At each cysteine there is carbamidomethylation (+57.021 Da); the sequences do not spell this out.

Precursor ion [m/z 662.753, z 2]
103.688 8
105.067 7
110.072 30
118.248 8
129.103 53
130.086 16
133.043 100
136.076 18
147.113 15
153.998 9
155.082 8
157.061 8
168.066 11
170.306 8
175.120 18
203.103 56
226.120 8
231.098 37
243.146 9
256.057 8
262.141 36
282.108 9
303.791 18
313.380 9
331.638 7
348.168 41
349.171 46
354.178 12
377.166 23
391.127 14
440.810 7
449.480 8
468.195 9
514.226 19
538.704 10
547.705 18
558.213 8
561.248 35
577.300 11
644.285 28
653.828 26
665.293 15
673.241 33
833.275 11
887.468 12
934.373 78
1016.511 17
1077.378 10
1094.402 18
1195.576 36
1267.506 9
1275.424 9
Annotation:
y1 +K: 147.11
y2 +D: 262.14
y3 +N[Deamidated]: 377.17
y4 +H: 514.23
y7 +PCY: 934.37
y8 +C: 1094.40
y8^2: 547.71
b2 +TE: 231.10
b3 +C: 391.13
y1-18: 129.10
y1-17: 130.09
y8-17: 1077.38
y8-18^2: 538.70
a2: 203.10
internal PCYH: 558.21
internal PCYHN[Deamidated]: 673.24
imm. H: 110.07
imm. C(cam): 133.04
imm. Y: 136.08
Peptide call: TECPCYHN[Deamidated]DK, probability 99%
Molecular formula: C53H77N15O21S2 | Calculated mass: 1323.4860 Da | Explained intensity: 55% | Cleavages seen: 6 of 9 | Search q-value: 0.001 | Source protein: Mucin-5AC-like (LOC116293413, A0A6P8HLS4) | Protein positions: 1260-1269

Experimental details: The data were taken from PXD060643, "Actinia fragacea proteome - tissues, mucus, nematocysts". The biological material was derived from Actinia fragacea. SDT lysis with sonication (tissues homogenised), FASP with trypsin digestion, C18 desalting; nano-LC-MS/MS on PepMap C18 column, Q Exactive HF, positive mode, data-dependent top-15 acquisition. Sample conditions: extract: SDT buffer protein extract, trypsin digest. Proteins were digested with trypsin. MS2 spectra: HCD, acquired on Q Exactive HF.